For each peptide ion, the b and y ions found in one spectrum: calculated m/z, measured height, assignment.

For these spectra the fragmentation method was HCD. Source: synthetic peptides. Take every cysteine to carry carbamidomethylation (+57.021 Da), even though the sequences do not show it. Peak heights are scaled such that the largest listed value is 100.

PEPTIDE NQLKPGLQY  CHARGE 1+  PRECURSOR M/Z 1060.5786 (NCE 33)
243.109	100	b2
310.140	9	y2
356.193	49	b3
423.224	2	y3
480.245	1	y4
484.288	3	b4
577.298	89	y5
581.341	5	b5
638.362	2	b6
705.393	29	y6
751.446	4	b7
818.477	5	y7
879.505	4	b8

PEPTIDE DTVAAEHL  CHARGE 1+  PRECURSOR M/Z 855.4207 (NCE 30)
217.082	4	b2
269.161	100	y2
316.150	11	b3
387.187	20	b4
398.203	25	y3
458.225	12	b5
469.241	21	y4
540.278	15	y5
587.267	11	b6
639.346	4	y6
724.326	25	b7
740.394	7	y7

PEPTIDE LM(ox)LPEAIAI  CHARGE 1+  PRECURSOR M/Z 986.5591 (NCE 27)
261.127	28	b2
374.211	33	b3
600.306	9	b5
613.356	75	y6
671.343	100	b6
726.440	26	y7
784.427	77	b7
855.464	40	b8

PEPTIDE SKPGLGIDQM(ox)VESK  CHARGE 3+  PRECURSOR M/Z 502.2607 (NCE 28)
147.113	11	y1
216.134	72	b2
234.145	45	y2
270.661	2	b6++
305.149	4	y5++
327.203	3	b7++
363.187	24	y3
369.179	11	y6++
370.208	2	b4
384.716	4	b8++
426.692	19	y7++
448.745	4	b9++
462.256	38	y4
483.293	4	b5
511.745	2	y9++
540.314	60	b6
568.287	2	y10++
596.798	2	y11++
609.291	40	y5
636.319	17	b12++
645.324	100	y12++
653.398	16	b7
709.371	3	y13++
737.350	24	y6
768.425	16	b8
852.377	65	y7
896.484	6	b9
965.461	3	y8
1022.482	6	y9
1043.519	1	b10
1135.566	2	y10
1192.588	2	y11

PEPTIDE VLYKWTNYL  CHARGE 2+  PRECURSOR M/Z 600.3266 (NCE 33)
132.102	68	y1
213.160	100	b2
295.165	51	y2
376.223	12	b3
504.318	11	b4
690.397	19	b5
696.335	47	y5
791.445	20	b6
824.430	32	y6
905.488	65	b7
987.493	79	y7
1068.551	11	b8
1100.578	10	y8

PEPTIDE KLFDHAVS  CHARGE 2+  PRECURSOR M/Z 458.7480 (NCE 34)
106.050	3	y1
205.118	11	y2
242.186	5	b2
276.155	2	y3
321.174	100	b5++
356.692	33	b6++
389.255	2	b3
406.227	6	b7++
413.214	8	y4
504.282	25	b4
528.241	2	y5
641.341	43	b5
675.310	7	y6
712.378	32	b6
788.394	7	y7
811.446	1	b7

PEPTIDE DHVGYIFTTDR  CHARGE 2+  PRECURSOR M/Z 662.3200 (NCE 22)
175.119	8	y1
253.093	38	b2
352.162	54	b3
391.194	2	y3
409.183	12	b4
492.241	8	y4
572.246	18	b5
604.807	27	y10++
639.310	27	y5
685.330	16	b6
752.394	23	y6
832.399	3	b7
915.457	17	y7
933.446	3	b8
972.479	100	y8
1071.547	57	y9
1149.521	4	b10

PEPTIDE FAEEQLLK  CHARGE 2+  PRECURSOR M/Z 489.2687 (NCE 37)
147.113	99	y1
219.113	75	b2
260.197	70	y2
348.155	10	b3
373.281	53	y3
501.340	28	y4
630.382	43	y5
759.425	90	y6
830.462	100	y7

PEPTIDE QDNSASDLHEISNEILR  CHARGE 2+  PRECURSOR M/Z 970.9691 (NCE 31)
175.119	37	y1
244.093	14	b2
288.203	12	y2
358.136	8	b3
401.287	17	y3
445.168	8	b4
530.330	8	y4
555.799	25	y9++
612.341	6	y10++
644.373	16	y5
713.370	20	y12++
718.264	6	b7
731.405	67	y6
748.889	13	y13++
792.405	9	y14++
844.489	69	y7
849.426	18	y15++
906.940	10	y16++
968.407	17	b9
973.531	100	y8
1097.449	16	b10
1110.590	100	y9
1210.533	10	b11
1223.674	43	y10
1297.566	7	b12
1338.701	21	y11
1411.608	5	b13
1425.733	47	y12
1496.770	22	y13
1583.802	10	y14

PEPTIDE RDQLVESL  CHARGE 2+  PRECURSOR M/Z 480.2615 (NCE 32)
132.102	55	y1
219.134	65	y2
257.143	3	b4++
272.135	7	b2
306.677	4	b5++
348.177	3	y3
400.194	31	b3
513.278	84	b4
612.346	81	b5
741.389	100	b6
828.421	26	b7

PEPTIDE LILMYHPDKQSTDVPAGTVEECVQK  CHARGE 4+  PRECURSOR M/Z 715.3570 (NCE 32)
147.113	18	y1
227.175	62	b2
275.171	19	y2
340.259	17	b3
374.240	11	y3
446.216	9	y7++
471.300	5	b4
534.270	25	y4
609.295	19	y11++
634.363	3	b5
663.313	44	y5
664.318	13	y18+++
714.371	3	b12++
771.422	15	b6
771.885	16	b13++
792.356	100	y6
821.419	16	b14++
869.945	3	b15++
874.412	3	y16++
891.424	33	y7
905.464	5	b16++
933.975	6	b17++
984.498	8	b18++
992.472	6	y8
1044.499	3	y19++
1049.493	16	y9
1111.597	2	b9
1120.530	10	y10
1217.583	11	y11
1316.623	3	y23++
1542.762	3	b13
1641.830	9	b14

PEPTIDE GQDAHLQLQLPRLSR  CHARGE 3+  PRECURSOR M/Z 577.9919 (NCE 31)
175.119	9	y1
186.087	20	b2
301.114	19	b3
314.698	3	y5++
371.240	3	y6++
372.151	3	b4
432.222	1	b8++
435.269	6	y7++
491.811	16	y8++
509.210	14	b5
555.841	54	y9++
612.383	100	y10++
622.294	11	b6
628.389	2	y5
679.370	1	b12++
680.912	71	y11++
716.431	30	y12++
750.353	3	b7
773.944	60	y13++
779.428	2	b14++
863.437	2	b8
991.496	2	b9

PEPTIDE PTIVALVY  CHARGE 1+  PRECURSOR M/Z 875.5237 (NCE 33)
199.108	35	b2
281.150	4	y2
312.192	70	b3
411.260	60	b4
482.297	100	b5
595.381	62	b6
694.450	9	b7